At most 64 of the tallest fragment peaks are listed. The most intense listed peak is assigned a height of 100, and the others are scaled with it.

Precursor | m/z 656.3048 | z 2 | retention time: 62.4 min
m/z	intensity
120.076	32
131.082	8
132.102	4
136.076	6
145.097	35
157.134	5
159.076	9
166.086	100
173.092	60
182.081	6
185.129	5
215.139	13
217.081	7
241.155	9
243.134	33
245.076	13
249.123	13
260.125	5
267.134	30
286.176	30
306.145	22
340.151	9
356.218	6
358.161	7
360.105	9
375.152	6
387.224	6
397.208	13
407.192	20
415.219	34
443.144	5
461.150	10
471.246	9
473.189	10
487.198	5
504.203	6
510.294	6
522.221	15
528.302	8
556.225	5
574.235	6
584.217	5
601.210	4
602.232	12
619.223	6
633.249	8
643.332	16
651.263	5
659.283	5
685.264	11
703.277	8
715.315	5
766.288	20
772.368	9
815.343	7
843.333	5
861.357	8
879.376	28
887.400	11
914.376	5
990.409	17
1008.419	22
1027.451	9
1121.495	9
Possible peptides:
* TAIELDEDTGTF - near certain, 99%
Elemental formula: C56H86N12O24
Share of listed intensity explained: 78%
Backbone bonds with an ion: 9 of 11
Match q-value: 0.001
Protein: RNA-binding protein FXR1 (FXR1, P51114)
Residues: 251-262
Species: Homo sapiens
Measured neutral mass: 1310.595 Da
Marked peaks: 131.08 internal TG-28; 145.10 a2; 157.13 internal AI-28; 159.08 internal TG; 166.09 y1; 173.09 b2; 185.13 internal AI; 215.14 internal IE-28; 217.08 internal DT; 243.13 internal IE; 245.08 internal DE; 249.12 y2-18; 260.13 internal TGT; 267.13 y2; 286.18 b3; 306.15 y3-18; 340.15 internal ELD-18; 356.22 internal IEL; 358.16 internal ELD; 360.11 internal DED; 375.15 internal DTGT; 387.22 a4; 397.21 b4-18; 407.19 y4-18; 415.22 b4; 461.15 internal DEDT; 471.25 internal IELD; 473.19 internal LDED; 510.29 b5-18; 522.22 y5-18; 528.30 b5; 643.33 b6; 651.26 y6-18; 766.29 y7-18; 772.37 b7; 879.38 y8-18; 887.40 b8; 1008.42 y9-18; 1027.45 b10-18; 1121.50 y10-18

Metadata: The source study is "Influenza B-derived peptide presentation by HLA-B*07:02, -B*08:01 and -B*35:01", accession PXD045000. Sampled organism(s): Homo sapiens. Peptides analyzed as is, no protease digest. Recorded on Q Exactive.